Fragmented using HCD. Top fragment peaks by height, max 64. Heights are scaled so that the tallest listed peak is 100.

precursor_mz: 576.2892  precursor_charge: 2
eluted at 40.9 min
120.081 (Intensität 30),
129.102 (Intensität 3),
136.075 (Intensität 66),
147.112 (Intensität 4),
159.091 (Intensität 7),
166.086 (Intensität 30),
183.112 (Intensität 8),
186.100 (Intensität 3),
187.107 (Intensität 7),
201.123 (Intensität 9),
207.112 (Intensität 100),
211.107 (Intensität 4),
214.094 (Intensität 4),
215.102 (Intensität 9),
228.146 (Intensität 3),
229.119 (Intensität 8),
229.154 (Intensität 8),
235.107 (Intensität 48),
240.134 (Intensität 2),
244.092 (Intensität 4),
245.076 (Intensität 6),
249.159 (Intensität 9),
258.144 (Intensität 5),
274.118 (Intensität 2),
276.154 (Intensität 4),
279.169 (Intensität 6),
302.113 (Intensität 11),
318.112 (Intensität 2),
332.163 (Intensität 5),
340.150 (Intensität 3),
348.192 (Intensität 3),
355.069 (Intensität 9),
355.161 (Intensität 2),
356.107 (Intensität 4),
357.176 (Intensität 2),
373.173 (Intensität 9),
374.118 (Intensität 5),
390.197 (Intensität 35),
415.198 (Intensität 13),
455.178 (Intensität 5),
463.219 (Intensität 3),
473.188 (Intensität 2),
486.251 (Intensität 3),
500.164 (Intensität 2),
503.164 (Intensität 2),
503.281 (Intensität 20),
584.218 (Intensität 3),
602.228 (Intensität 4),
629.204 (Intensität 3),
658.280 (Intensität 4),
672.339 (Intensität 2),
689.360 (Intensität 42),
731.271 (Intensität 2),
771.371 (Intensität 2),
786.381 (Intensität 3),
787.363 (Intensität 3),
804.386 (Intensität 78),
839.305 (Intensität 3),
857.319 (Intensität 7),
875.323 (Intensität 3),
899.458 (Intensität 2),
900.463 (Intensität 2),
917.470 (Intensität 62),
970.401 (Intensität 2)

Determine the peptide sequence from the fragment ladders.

The precursor sits at m/z 576.2892 with charge 2+, so the neutral mass is 1150.564 Da.

Series: y; read from: C-terminus; start: water plus a proton (19.018):
y1 147.112: +128.094 = K
y2 276.154: +129.042 = E
y3 390.197: +114.043 = N
y4 503.281: +113.084 = L/I
y5 689.360: +186.079 = W
y6 804.386: +115.026 = D
y7 917.470: +113.084 = L/I
Last y ion to whole peptide (MH+): 234.10 = a gap consistent with A + Y, or F + S, or H + P

Start at 1.007 (a proton) and follow the b series from the N-terminus:
b2 235.107: +234.100 = a gap consistent with A + Y, or F + S, or H + P
b3 348.192: +113.085 = L/I
b4 463.219: +115.027 = D

Combined: [234.100 Da]LDWLNEK. These steps give only the mass of each gap. Read L as L or I.

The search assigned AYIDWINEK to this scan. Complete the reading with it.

234.100 Da is AY, whose residues add up to 234.100.
Total: 1150.566 Da calculated, 1150.564 Da from the precursor.

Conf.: near certain
Identified fragments:
y1-18: 129.10
imm. Y: 136.08
y1: 147.11
imm. W: 159.09
internal-ID-28: 201.12
a2: 207.11
internal-ID: 229.12
b2: 235.11
internal-NE: 244.09
y2-18: 258.14
internal-DW-28: 274.12
y2: 276.15
internal-DW: 302.11
b3: 348.19
internal-INE: 357.18
y3-17: 373.17
y3: 390.20
internal-IDW: 415.20
b4: 463.22
y4-17: 486.25
y4: 503.28
y5-17: 672.34
y5: 689.36
y6-18: 786.38
y6-17: 787.36
y6: 804.39
y7-18: 899.46
y7-18 isotope: 900.46
y7: 917.47